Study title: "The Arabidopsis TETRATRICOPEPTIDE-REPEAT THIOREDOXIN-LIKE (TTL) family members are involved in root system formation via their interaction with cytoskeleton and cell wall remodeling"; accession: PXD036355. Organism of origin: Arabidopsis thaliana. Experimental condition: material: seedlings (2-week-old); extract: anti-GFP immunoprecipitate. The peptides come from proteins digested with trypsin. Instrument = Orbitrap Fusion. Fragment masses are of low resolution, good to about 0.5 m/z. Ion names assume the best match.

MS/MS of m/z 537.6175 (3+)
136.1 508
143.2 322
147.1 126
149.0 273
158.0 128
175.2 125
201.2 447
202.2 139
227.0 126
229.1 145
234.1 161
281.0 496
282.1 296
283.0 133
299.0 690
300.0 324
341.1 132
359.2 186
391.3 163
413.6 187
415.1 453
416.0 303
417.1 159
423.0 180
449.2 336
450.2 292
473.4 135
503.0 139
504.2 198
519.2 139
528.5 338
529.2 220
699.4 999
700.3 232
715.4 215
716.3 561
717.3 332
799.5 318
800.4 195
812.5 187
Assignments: 147.1 -> y1 +K, 234.1 -> y2 +S, 449.2 -> y5 +SGA, 699.4 -> y7 +YS, 812.5 -> y8 +L, 299.0 -> b2 +LK[Carbamidomethyl], 528.5 -> b4 +ND, 799.5 -> b7 +ISA, 391.3 -> b7-H2O^2, 136.1 -> immonium Y, 700.3 -> y7 isotope, 800.4 -> b7 isotope
Match: LK[Carbamidomethyl]NDISALYSSGASK
How sure: tentative, 50%
Also possible: [Carbamidomethyl]-LKNDISALYSSGASK (speculative, 25%); another sequence or form (speculative, 25%)
These differ only in where the modification sits.
Observed mass: 1609.831 Da